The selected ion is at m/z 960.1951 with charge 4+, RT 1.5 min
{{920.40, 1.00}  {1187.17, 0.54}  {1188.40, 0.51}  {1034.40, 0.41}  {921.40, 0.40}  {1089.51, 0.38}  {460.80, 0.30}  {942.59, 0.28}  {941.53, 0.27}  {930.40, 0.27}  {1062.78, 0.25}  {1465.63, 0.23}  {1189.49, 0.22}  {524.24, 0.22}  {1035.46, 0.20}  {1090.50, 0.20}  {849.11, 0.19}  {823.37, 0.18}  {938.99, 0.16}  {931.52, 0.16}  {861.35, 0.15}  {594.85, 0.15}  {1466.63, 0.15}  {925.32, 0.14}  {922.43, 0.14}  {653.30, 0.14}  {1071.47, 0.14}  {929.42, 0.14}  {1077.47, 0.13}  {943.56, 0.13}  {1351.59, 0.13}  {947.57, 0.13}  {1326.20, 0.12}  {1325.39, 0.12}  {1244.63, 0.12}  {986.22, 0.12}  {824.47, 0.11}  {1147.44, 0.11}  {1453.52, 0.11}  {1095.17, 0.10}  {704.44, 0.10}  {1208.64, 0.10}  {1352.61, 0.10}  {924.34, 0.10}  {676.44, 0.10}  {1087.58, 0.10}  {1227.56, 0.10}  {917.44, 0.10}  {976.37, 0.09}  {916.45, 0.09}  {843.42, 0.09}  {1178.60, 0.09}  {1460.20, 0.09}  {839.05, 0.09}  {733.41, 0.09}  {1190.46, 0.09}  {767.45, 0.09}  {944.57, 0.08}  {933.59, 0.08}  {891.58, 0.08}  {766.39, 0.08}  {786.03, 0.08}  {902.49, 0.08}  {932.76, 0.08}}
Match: AYGINDVQDIVYNPSYDTLYQEELNPGLEGYER
Match confidence: 99%
Next best: none in contention
Mods: none
Chemical formula: C171H249N41O60
Theoretical neutral mass: 3836.7693 Da
Bond coverage: 14 of 32
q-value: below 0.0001
Residues whose order the peaks leave open: A1-Q8, V11-Y12, P14-S15, Y16-Y20, Q21-E23, G30-R33
Explained peaks: y8 920.40, y20²⁺ 1187.17, y9 1034.40, y8 M+1 921.40, b10 1089.51, y8²⁺ 460.80, b13 1465.63, y4 524.24, y9 M+1 1035.46, b10 M+1 1090.50, y7 823.37, b8 861.35, b13 M+1 1466.63, y5 653.30, b10-H2O or b19²⁺ 1071.47, b12 1351.59, y7 M+1 824.47, y10 1147.44, y18²⁺ 1095.17, b12 M+1 1352.61, b9 976.37, b7 or b13²⁺ 733.41, y13²⁺ 767.45, y6 766.39

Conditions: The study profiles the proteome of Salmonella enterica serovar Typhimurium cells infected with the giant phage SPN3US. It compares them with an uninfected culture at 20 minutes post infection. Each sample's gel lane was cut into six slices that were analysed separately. Peptides were generated by digestion with trypsin. The experiment used LTQ Orbitrap Velos as its mass spectrometer. Fragment masses are of low resolution, good to about 0.5 m/z.